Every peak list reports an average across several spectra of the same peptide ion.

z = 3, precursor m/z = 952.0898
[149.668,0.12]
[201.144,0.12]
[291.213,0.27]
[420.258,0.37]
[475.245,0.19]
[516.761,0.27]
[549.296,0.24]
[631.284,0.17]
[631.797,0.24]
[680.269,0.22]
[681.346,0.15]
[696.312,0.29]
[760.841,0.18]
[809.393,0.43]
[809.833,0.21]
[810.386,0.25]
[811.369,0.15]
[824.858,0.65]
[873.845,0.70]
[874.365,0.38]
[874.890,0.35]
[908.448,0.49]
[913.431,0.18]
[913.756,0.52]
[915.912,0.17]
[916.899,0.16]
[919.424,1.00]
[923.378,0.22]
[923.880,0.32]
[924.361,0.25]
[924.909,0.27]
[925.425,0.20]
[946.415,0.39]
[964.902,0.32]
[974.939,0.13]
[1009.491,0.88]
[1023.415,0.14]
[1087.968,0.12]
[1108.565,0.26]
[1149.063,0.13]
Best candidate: [iTRAQ4plex]-NSDK[iTRAQ4plex]SET[Phospho]NDEEEVTVEMEEK[iTRAQ4plex] 0.60; [iTRAQ4plex]-NS[Phospho]DK[iTRAQ4plex]SETNDEEEVTVEMEEK[iTRAQ4plex] 0.20; [iTRAQ4plex]-NSDK[iTRAQ4plex]S[Phospho]ETNDEEEVTVEMEEK[iTRAQ4plex] 0.15
Localization is not certain.
What each peak is, taking the likeliest candidate: 291.213 y1, 420.258 y2, 475.245 b6 2+, 516.761 b7-H3PO4 2+, 549.296 y3, 631.284 b9-H3PO4 2+, 631.797 b9-H3PO4 2+ 13C, 680.269 b9 2+, 809.393 y5, 810.386 y5 13C, 824.858 b12-H3PO4 2+, 873.845 b12 2+, 908.448 y6, 919.424 parent-H3PO4 3+, 923.378 b13 2+, 923.880 b13 2+ 13C, 924.909 b14-H3PO4 2+, 925.425 b14-H3PO4 2+ 13C, 946.415 parent-NH3 3+, 964.902 b14-H2O 2+, 1009.491 y7, 1087.968 b16 2+, 1108.565 y8

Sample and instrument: The sample material stems from Plasmodium falciparum. Tandem mass spectra were obtained by HCD.